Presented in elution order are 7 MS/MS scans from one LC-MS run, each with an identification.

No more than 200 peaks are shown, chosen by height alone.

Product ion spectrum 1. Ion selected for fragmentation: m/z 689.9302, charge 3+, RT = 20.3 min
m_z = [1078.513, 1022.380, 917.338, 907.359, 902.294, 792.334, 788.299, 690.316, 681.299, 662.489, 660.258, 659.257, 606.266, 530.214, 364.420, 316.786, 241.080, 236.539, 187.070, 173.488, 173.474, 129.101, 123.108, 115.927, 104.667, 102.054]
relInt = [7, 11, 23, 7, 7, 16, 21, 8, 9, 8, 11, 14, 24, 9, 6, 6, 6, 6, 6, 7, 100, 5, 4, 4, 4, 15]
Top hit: REEDEEEEDDGEGGESEK
How sure: 0.90
Monoisotopic mass: 2066.7672 Da
Mass error: +0.7 ppm
Share of listed intensity explained: 45%
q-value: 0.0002
Protein: Calcium-binding 1-like protein (ROHU_008675, A0A498MDW3)
Neutral mass: 2066.769 Da
Marked peaks:
y6 606.266
b7 917.338
b6 788.299
y8 792.334
imm(E) 102.054
b5 659.257
y10 1022.380
b5 isotope 660.258
b4 530.214
y9 907.359
y1-H2O 129.101

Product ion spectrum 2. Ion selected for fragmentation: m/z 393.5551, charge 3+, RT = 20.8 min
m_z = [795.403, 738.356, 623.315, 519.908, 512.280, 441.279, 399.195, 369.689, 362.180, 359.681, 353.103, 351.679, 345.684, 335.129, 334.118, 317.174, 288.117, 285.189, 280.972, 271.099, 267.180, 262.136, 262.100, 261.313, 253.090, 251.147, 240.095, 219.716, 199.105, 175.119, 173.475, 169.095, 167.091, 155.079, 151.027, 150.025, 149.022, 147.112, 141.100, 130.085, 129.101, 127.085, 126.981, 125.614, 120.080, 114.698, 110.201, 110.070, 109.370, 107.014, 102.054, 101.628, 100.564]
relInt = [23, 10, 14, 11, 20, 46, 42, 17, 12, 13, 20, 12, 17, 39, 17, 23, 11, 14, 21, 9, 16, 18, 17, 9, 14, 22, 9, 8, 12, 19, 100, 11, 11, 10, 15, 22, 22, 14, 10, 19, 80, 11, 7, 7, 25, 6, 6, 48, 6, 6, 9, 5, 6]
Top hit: KGVVGPELHDK
How sure: 0.99
Monoisotopic mass: 1177.6455 Da
Mass error: -1.7 ppm
Share of listed intensity explained: 39%
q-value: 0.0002
Neutral mass: 1177.643 Da
Marked peaks:
y1-H2O 129.101
imm(H) 110.070
b5 441.279
y3 399.195
y7 795.403
y4 512.280
y1-NH3 130.085
y2 262.136
y6++ 369.689
b3-H2O 267.180
y5-H2O 623.315
y1 147.112
b3 285.189
b2-NH3 169.095
imm(E) 102.054

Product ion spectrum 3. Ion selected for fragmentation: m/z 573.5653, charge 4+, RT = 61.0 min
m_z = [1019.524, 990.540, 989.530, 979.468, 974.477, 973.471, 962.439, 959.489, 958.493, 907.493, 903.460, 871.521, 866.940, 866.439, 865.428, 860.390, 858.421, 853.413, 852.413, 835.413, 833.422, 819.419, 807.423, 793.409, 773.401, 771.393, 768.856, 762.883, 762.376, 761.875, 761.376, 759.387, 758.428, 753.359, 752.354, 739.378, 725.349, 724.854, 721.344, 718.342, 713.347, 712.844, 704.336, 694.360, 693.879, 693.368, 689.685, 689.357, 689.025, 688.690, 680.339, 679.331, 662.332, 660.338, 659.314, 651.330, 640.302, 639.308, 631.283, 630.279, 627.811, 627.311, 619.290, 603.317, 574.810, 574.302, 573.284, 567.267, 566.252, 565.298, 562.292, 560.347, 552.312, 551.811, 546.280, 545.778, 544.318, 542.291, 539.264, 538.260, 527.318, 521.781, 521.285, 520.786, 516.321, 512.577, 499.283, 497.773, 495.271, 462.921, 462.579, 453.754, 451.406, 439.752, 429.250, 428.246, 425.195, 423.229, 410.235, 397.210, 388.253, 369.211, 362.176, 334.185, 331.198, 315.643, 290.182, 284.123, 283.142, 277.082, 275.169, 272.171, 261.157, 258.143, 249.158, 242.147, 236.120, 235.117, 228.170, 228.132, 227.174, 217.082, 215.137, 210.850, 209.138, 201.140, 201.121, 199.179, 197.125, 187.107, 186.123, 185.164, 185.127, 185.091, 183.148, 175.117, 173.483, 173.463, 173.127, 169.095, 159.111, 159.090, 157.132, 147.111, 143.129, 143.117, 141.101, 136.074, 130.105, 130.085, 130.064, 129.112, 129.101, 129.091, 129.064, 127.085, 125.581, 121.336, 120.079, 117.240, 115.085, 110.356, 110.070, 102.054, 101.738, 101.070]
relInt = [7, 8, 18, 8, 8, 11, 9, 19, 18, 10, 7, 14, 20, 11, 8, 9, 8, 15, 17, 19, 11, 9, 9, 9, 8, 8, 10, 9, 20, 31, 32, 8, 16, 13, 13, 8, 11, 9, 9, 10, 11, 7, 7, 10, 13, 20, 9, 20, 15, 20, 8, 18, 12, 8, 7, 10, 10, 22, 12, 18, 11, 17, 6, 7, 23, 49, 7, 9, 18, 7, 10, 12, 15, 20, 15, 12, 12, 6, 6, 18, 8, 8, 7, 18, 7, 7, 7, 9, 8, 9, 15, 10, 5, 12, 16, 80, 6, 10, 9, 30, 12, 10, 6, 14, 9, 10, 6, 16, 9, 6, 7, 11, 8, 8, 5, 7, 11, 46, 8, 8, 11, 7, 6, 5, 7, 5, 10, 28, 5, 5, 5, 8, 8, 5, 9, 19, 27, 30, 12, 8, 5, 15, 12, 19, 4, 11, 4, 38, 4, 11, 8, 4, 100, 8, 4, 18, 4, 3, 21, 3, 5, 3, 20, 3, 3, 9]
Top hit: VKLEGHELPADLPDHLVPPSK
How sure: 0.90
Monoisotopic mass: 2290.2321 Da
Mass error: -0.0 ppm
Share of listed intensity explained: 25%
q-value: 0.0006
Neutral mass: 2290.232 Da
Marked peaks:
y1-H2O 129.101
y4 428.246
b7++ 397.210
y10++ 551.811
y13++ 693.368
imm(H) 110.070
y19+++ 688.690
y19+++ 2nd isotope 689.357
y1 147.111
y9 989.530
int PAD 284.123
y4 isotope 429.250
y13+++ 462.579
y10++ isotope 552.312
y19+++ isotope 689.025
y1-NH3 130.085
int PDHLV 562.292
b8++ 453.754
y19+++ 3rd isotope 689.685
b7 793.409
y3 331.198
y4-H2O 410.235
b5 527.318
b2 228.170
y9 isotope 990.540
y9++ 495.271
imm(E) 102.054

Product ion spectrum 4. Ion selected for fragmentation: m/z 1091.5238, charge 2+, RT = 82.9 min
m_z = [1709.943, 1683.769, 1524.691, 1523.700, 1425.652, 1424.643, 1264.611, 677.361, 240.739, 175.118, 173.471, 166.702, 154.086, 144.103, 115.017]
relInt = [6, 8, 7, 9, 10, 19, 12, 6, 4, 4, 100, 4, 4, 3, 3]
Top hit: GITNLC(+57.02)VC(+57.02)GGDGSLTGANIFR
How sure: 0.90
Monoisotopic mass: 2181.0307 Da
Mass error: +1.1 ppm
Share of listed intensity explained: 38%
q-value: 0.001
Protein: ATP-dependent 6-phosphofructokinase (ROHU_023134, A0A498N2N2)
Neutral mass: 2181.033 Da
Marked peaks:
y14 1424.643
y13 1264.611
y14 isotope 1425.652
y15 1523.700
y16 1683.769
y15 isotope 1524.691
y6 677.361
y1 175.118

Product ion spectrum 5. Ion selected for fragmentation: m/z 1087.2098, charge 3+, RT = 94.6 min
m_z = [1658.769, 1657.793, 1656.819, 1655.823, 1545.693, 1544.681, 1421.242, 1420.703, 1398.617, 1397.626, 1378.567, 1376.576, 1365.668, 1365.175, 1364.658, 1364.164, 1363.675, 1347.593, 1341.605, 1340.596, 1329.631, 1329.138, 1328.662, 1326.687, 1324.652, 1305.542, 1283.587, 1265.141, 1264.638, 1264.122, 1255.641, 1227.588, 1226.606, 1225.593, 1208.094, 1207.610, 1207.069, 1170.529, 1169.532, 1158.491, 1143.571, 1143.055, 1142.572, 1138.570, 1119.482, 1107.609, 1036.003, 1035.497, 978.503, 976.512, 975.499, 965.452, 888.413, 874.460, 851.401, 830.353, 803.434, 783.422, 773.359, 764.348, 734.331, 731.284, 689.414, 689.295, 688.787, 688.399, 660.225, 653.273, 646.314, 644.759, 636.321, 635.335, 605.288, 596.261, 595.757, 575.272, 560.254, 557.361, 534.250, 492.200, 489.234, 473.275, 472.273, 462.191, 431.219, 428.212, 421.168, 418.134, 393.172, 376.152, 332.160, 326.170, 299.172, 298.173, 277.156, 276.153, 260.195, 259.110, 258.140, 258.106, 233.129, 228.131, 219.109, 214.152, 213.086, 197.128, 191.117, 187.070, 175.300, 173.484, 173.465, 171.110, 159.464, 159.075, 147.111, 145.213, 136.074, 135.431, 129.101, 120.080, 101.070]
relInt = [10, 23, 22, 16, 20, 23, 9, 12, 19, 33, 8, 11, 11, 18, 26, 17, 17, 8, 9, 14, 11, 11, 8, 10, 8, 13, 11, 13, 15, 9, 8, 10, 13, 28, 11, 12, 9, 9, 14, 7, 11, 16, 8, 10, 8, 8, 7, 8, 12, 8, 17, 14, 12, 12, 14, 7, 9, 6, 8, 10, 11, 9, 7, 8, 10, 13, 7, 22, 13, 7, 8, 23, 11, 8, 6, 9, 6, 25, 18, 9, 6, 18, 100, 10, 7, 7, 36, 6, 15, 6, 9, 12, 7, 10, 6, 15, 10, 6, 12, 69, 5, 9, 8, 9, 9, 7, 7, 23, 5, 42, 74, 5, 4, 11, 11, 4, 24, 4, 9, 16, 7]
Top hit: DAAYLAELETLDNGKPYAVSYTADMPTVIK
How sure: 0.99
Monoisotopic mass: 3258.6006 Da
Mass error: +2.1 ppm
Share of listed intensity explained: 31%
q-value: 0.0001
Protein: Aldehyde dehydrogenase, mitochondrial (H4Q32_002220, A0ABQ8MNG5)
Neutral mass: 3258.608 Da
Marked peaks:
b3 258.106
b4 421.168
y11 1225.593
y5 557.361
imm(Y) 136.074
b2 187.070
y15 isotope 1656.819
b5 534.250
y9 975.499
y25++ 1363.675
y15 1655.823
b21++ 1143.055
a4 393.172
b16++ 851.401
y11 isotope 1226.606
y6 688.399
y8 874.460
a2 159.075
b7 734.331
y1 147.111
b6 605.288
y2 260.195
y10 1138.570
int PTV 298.173
int PYA 332.160
y1-H2O 129.101
y7 803.434
y21++ 1142.572
y19++ 1035.497
y19++ isotope 1036.003
b3 isotope 259.110

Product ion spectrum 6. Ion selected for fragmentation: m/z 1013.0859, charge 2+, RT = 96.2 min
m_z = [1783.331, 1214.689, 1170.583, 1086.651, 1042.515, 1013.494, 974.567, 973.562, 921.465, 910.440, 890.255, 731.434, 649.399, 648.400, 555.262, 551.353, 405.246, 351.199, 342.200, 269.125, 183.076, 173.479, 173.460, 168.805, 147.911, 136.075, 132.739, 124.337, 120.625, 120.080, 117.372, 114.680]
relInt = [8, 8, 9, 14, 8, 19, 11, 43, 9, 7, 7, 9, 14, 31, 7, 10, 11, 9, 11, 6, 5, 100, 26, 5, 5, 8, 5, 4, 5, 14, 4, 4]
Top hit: LLDLENIQIPEVPPPIPK
How sure: 0.90
Monoisotopic mass: 2024.1558 Da
Mass error: +0.7 ppm
Share of listed intensity explained: 35%
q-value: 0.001
Neutral mass: 2024.157 Da
Marked peaks:
y9 973.562
y6 648.400
y6 isotope 649.399
y10 1086.651
y9 isotope 974.567
b3 342.200
int PPPI 405.246
y5 551.353
y11 1214.689

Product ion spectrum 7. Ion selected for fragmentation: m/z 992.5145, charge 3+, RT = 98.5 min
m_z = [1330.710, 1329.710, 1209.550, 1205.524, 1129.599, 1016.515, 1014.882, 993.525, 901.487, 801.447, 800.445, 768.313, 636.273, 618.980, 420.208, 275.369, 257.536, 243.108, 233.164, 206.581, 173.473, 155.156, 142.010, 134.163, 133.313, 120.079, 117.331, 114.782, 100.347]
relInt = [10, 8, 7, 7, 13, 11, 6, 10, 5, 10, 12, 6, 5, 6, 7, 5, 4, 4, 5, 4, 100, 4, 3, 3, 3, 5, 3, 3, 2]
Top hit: FIC(+57.02)SQMPNQVLQSISIIDTPGILSGEK
How sure: 0.90
Monoisotopic mass: 2974.5144 Da
Mass error: +2.4 ppm
Share of listed intensity explained: 36%
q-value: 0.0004
Neutral mass: 2974.522 Da
Marked peaks:
y11 1129.599
y8 800.445
y10 1016.515
y13 isotope 1330.710
y8 isotope 801.447
y13 1329.710
y4 420.208
b10 1205.524
b5 636.273
y9 901.487
a2 233.164
imm(F) 120.079

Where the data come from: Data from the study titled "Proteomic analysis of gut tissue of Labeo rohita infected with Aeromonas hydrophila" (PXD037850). The sample is from Labeo rohita. Sample conditions: material: intestine tissue; treatment: vehicle (PBS injection); time: 48 hours post infection. Cleavage enzyme: trypsin. The measurements used Orbitrap Fusion as the mass spectrometer and HCD for fragmentation.